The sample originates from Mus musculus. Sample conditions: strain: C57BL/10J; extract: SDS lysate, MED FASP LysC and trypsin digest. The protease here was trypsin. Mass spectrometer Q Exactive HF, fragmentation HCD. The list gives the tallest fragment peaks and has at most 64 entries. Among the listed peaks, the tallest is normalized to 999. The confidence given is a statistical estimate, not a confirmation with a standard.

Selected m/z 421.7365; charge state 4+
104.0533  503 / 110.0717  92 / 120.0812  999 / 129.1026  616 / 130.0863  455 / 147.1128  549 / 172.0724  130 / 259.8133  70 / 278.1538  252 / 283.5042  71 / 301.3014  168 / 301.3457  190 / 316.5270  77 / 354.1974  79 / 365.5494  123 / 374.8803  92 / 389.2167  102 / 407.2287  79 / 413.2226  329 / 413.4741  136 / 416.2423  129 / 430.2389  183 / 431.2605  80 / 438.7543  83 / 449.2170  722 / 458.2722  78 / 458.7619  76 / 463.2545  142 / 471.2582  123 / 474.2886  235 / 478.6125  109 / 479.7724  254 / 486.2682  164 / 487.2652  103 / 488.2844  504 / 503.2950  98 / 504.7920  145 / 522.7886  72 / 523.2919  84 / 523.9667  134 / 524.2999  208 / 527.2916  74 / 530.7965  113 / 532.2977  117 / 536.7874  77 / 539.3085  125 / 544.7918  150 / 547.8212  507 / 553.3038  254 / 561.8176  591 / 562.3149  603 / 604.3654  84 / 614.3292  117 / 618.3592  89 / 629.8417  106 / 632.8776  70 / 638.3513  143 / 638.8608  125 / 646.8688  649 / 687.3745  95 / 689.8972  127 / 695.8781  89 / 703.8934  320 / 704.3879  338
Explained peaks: y1 at 147.1128 | y2 at 278.1538 | y4 at 449.2170 | y11^2 at 638.8608 | y13^3 at 523.9667 | b6^2 at 389.2167 | b6^3 at 259.8133 | b7^2 at 438.7543 | b8^2 at 488.2844 | b9^2 at 561.8176 | b9^3 at 374.8803 | b10^2 at 618.3592 | b11^2 at 646.8688 | b12^2 at 703.8934 | y1-18 at 129.1026 | y1-17 at 130.0863 | b7-17^2 at 430.2389 | b8-17^2 at 479.7724 | b9-17^2 at 553.3038 | b11-17^2 at 638.3513 | int(GN) at 172.0724 | Imm-M at 104.0533 | Imm-H at 110.0717 | Imm-F at 120.0812 | y13^3 isotope at 524.2999 | b9^2 isotope at 562.3149
Possible sequences:
1. NHRVNRVVFLGNMK	secure
PTMs: none | Precursor error: +1.1 ppm | Explained intensity: 63% | Protein match: Coronin-2B (Coro2b, Q8BH44) | Taxon: Mus musculus | Precursor neutral mass: 1682.917 Da | Residues the ladder does not order: H2-R3, V4-R6